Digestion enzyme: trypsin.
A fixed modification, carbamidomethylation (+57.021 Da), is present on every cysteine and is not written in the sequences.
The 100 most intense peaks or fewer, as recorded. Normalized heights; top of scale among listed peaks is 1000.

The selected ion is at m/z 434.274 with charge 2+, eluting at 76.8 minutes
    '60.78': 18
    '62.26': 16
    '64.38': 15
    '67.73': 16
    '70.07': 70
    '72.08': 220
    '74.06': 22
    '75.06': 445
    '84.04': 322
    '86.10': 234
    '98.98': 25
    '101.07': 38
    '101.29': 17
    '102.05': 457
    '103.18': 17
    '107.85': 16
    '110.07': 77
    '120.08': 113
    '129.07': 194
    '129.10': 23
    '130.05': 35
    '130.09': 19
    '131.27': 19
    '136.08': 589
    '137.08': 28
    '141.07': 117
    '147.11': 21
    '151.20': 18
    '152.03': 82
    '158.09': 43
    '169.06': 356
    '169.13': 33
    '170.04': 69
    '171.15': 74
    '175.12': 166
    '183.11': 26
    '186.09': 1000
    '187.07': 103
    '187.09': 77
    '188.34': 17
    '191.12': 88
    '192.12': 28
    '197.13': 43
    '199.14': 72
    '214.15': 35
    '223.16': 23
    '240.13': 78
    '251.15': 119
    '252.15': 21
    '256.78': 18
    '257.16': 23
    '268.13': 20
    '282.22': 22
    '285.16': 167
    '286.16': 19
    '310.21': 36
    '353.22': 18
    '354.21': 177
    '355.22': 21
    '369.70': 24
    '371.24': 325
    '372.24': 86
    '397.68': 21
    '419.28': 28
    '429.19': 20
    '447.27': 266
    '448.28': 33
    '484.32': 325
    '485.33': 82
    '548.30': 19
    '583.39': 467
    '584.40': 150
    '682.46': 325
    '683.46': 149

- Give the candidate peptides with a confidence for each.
  * GQVVIPVR: very high, 99%

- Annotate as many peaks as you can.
  175.12 is y1, 371.24 is y3, 484.32 is y4, 583.39 is y5, 682.46 is y6, 186.09 is b2, 285.16 is b3, 354.21 is y3-NH3, 169.06 is b2-NH3, 268.13 is b3-NH3, 158.09 is a2, 257.16 is a3, 169.13 is internal PV-CO, 171.15 is internal VV-CO, 197.13 is internal PV, 199.14 is internal VV, 310.21 is internal VIP, 70.07 is imm. P, 72.08 is imm. V, 84.04 is imm. Q-NH3, 86.10 is imm. L/I, 101.07 is imm. Q, 187.09 is b2 M+1, 286.16 is b3 M+1, 355.22 is y3-NH3 M+1, 372.24 is y3 M+1, 485.33 is y4 M+1, 584.40 is y5 M+1, 683.46 is y6 M+1

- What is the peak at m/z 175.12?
  The peak at m/z 175.12 is y1: the last residue (R), charge 1+.

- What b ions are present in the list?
  b2 and b3.

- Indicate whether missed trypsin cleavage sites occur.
  Zero.